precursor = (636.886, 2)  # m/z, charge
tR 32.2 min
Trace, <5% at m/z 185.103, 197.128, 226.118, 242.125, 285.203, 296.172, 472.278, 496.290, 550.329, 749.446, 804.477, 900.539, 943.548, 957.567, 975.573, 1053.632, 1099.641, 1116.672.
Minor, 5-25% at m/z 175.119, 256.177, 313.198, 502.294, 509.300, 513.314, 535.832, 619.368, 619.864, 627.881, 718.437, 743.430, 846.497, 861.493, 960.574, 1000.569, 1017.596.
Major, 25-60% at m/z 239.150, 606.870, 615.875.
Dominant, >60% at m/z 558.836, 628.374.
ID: VRGPPPRPQLR (prob. 90%)
PTMs: none; Elemental formula: C56H97N21O13; Intensity explained: 51%; Bond coverage: 4 of 10; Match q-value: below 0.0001; From protein: Alpha-1-B glycoprotein (A1BG, F6VJR6); Order taken from the database: V1-R2, P4-R7, P8-L10
Peak labels:
ion	m/z
y1	175.119
internal PQ	226.118
b2-NH3	239.150
b2	256.177
a3	285.203
b3-NH3	296.172
b3	313.198
y8-NH3²⁺	472.278
y4-NH3	496.290
y9²⁺	509.300
y4	513.314
precursor-H2O²⁺	627.881
precursor-NH3²⁺	628.374
b7-NH3	743.430
y6-NH3	749.446
y7-NH3	846.497
y8-NH3	943.548
y8	960.574
y9-NH3	1000.569
y9	1017.596

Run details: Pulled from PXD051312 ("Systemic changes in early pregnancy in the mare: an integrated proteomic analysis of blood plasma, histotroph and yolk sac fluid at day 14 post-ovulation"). The material is from Equus caballus. Proteins were digested with trypsin. Fragmentation technique: HCD.